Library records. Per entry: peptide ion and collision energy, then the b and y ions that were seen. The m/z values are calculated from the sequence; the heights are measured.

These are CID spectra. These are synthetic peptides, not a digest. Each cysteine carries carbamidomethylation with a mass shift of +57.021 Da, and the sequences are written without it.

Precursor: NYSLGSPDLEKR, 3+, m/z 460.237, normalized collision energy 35
152.11 1 y2++
175.12 1 y1+
273.17 1 y4++
278.11 12 b2+
303.21 1 y2+
365.15 2 b3+
379.21 1 y6++
422.73 3 y7++
432.26 1 y3+
451.24 12 y8++
478.23 1 b4+
507.78 18 y9++
535.25 1 b5+
545.34 1 y4+
551.30 100 y10++
602.80 1 b11++
622.28 1 b6+
632.83 4 y11++
660.37 1 y5+
719.34 1 b7+
757.42 1 y6+
834.36 1 b8+
844.45 1 y7+
901.47 1 y8+
947.45 1 b9+
1076.49 1 b10+

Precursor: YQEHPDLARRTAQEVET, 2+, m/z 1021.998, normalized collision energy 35
292.13 1 b2+
348.18 1 y3+
421.17 2 b3+
467.24 1 y8++
477.22 1 y4+
545.29 1 y9++
555.77 1 b9++
558.23 16 b4+
605.28 1 y5+
637.35 12 y11++
655.28 1 b5+
676.31 1 y6+
684.34 2 b11++
694.86 5 y12++
719.86 3 b12++
743.39 8 y13++
770.31 68 b6+
777.36 1 y7+
783.89 9 b13++
811.92 100 y14++
848.41 42 b14++
876.44 8 y15++
883.39 2 b7+
897.95 11 b15++
933.46 9 y8+
940.47 5 y16++
954.43 7 b8+
962.47 81 b16++
1089.56 1 y9+
1110.53 6 b9+
1160.60 2 y10+
1266.63 3 b10+
1273.69 61 y11+
1367.68 1 b11+
1388.71 2 y12+
1438.72 1 b12+
1485.77 3 y13+
1622.82 1 y14+
1695.82 1 b14+
1751.87 1 y15+

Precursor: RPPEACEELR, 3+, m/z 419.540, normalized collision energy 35
127.58 1 b2++
144.61 1 y2++
175.12 8 y1+
176.11 2 b3++
209.13 1 y3++
254.16 15 b2+
273.65 5 y4++
276.15 19 b5++
288.20 23 y2+
351.21 1 b3+
356.17 100 b6++
389.18 24 y6++
417.25 1 y3+
420.69 1 b7++
480.26 23 b4+
485.21 19 b8++
502.23 27 y8++
541.75 1 b9++
546.29 65 y4+
550.76 2 y9++
551.29 22 b5+
706.32 13 y5+
711.32 5 b6+
777.36 5 y6+
840.37 1 b7+
906.40 1 y7+
969.41 1 b8+
1003.45 1 y8+

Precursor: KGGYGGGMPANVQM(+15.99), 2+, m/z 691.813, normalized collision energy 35
243.15 1 b3+
289.14 1 b7++
294.11 16 y2+
393.18 7 y3+
403.19 1 b9++
406.21 3 b4+
463.23 2 b5+
495.73 2 b11++
507.22 9 y4+
520.25 3 b6+
545.26 13 b12++
577.27 4 b7+
578.26 3 y5+
609.29 7 b13++
675.31 71 y6+
708.31 100 b8+
805.37 2 b9+
806.35 4 y7+
863.38 2 y8+
876.40 18 b10+
920.40 2 y9+
977.42 4 y10+
990.45 19 b11+
1089.51 63 b12+
1140.48 1 y11+
1197.50 1 y12+
1217.57 31 b13+
1254.52 1 y13+

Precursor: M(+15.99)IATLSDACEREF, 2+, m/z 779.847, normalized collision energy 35
261.13 11 b2+
295.13 2 y2+
332.16 17 b3+
433.21 8 b4+
451.23 17 y3+
507.20 3 y8++
546.30 12 b5+
563.75 1 y9++
580.27 16 y4+
614.27 21 y10++
632.79 20 b11++
633.33 23 b6+
697.31 100 b12++
706.33 6 y12++
740.30 27 y5+
748.35 100 b7+
811.34 21 y6+
819.39 6 b8+
926.37 31 y7+
979.42 4 b9+
1013.40 92 y8+
1108.46 11 b10+
1126.48 28 y9+
1227.53 46 y10+
1264.57 11 b11+
1298.57 35 y11+
1393.61 1 b12+
1411.65 1 y12+

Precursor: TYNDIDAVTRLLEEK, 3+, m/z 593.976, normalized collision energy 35
203.10 1 y3++
265.12 6 b2+
276.16 1 y2+
316.19 1 y5++
379.16 1 b3+
394.24 1 y6++
405.20 1 y3+
444.76 1 y7++
494.19 2 b4+
494.30 2 y8++
518.28 1 y4+
529.81 3 y9++
575.28 5 b10++
587.33 7 y10++
607.27 1 b5+
631.37 1 y5+
643.87 6 y11++
688.36 1 b12++
701.38 11 y12++
722.30 1 b6+
752.89 1 b13++
758.40 100 y13++
787.47 1 y6+
793.34 1 b7+
817.41 1 b14++
839.94 5 y14++
888.51 1 y7+
892.40 1 b8+
987.58 1 y8+
993.45 1 b9+
1058.62 1 y9+
1173.65 1 y10+
1375.72 1 b12+

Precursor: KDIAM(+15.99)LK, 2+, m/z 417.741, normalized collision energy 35
147.11 15 y1+
214.63 8 b4++
239.64 1 y4++
244.13 7 b2+
260.20 6 y2+
288.15 8 b5++
296.18 2 y5++
344.69 8 b6++
357.21 12 b3+
407.23 11 y3+
428.25 3 b4+
478.27 15 y4+
575.29 8 b5+
591.35 38 y5+
688.37 22 b6+
706.38 100 y6+